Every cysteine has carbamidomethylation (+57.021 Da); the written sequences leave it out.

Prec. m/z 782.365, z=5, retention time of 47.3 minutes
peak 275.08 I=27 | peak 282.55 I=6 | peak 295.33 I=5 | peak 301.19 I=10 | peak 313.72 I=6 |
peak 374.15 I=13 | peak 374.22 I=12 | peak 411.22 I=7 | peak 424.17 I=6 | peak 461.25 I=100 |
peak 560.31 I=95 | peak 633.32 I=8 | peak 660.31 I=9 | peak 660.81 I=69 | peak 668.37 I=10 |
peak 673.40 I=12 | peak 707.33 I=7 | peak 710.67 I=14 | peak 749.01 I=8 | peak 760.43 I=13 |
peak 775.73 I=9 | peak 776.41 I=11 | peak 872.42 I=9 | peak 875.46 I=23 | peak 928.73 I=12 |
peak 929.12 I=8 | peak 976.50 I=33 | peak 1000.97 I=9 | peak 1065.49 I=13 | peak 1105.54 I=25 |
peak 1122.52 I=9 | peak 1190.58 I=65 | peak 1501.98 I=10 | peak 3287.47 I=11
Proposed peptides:
1) TGGIGDSRPPSFHPHAGGGSQENLDNDTETDSLVSAQR at M+1, probability 0.90
Elemental formula: C160H248N52O63; Theoretical neutral mass: 3905.7801 Da; Explained intensity: 52%; Protein's organism: Homo sapiens; Neutral mass: 3906.789 Da (M+1 peak); Order not shown by the fragments: T1-Q21, L24-T28, A36-R38
Annotated peaks: [(374.22, "y(3)"), (461.25, "y(4)"), (560.31, "y(5)"), (673.40, "y(6)"), (710.67, "b(22)^3"), (760.43, "y(7)"), (875.46, "y(8)"), (976.50, "y(9)"), (1000.97, "b(21)^2"), (1065.49, "b(22)^2"), (1105.54, "y(10)"), (1122.52, "b(23)^2")]

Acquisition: The material is from Homo sapiens. Experimental condition: strain: U2OS; extract: His10-SUMO-2 conjugate purification (denaturing). Protease for the digest: trypsin. Fragmentation type: HCD.